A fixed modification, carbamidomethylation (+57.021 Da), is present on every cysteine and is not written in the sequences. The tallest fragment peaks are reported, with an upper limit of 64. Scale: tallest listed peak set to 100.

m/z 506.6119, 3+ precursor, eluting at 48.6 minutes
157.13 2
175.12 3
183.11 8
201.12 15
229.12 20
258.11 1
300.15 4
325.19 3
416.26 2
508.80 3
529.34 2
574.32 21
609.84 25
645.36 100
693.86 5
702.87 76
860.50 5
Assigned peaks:
y1 +R 175.12
y3 +QL 416.26
y4 +L 529.34
y7 +PSF 860.50
y8++ +R 508.80
y9++ +M 574.32
y10++ +A 609.84
y11++ +A 645.36
y12++ +D 702.87
b2 +LD 229.12
b3 +A 300.15
y12-H2O++ 693.86
a2 201.12
int(DAA) 258.11
Match: LDAAMRPSFLQLR (high)
Molecular formula: C67H112N20O18S; Calculated monoisotopic mass: 1516.8184 Da; Precursor error: -3.0 ppm; Matched intensity: 96%; Cleavages seen: 9 of 12; Protein's organism: Homo sapiens

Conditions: Sample organism: Homo sapiens. Fragmentation technique: HCD.